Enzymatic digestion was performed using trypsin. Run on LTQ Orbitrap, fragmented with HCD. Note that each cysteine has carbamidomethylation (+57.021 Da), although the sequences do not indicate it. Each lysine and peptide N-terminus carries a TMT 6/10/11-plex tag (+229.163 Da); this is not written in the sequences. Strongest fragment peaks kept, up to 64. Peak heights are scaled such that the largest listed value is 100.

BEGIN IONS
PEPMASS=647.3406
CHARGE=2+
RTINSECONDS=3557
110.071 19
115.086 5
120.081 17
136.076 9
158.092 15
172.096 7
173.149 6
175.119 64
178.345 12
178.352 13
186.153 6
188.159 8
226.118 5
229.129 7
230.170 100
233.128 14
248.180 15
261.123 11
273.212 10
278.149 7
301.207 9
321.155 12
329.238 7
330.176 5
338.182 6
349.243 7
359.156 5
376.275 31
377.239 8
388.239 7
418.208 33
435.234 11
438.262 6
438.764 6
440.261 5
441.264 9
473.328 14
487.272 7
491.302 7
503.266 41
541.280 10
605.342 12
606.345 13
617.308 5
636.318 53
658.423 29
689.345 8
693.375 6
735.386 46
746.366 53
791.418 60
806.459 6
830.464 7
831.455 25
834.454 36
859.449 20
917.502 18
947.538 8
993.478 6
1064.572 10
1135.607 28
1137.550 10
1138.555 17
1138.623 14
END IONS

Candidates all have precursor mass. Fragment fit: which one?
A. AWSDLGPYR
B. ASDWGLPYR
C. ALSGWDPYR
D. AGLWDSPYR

(B)
For the b and y ions, the match counts are 8 for A, 12 for B, 6 for C and 6 for D.

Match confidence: firm, 99%
Explained peaks:
- intact tag, 230.170
- y1, 175.119
- y6, 791.418
- b5, 746.366
- b3, 503.266
- y3-17, 418.208
- a6, 831.455
- b6, 859.449
- y1-17, 158.092
- y5, 605.342
- y2-17, 321.155
- y3, 435.234
- a1, 273.212
- imm Y, 136.076
- b1, 301.207
- b4, 689.345
- b2, 388.239
- y8, 993.478
- y2, 338.182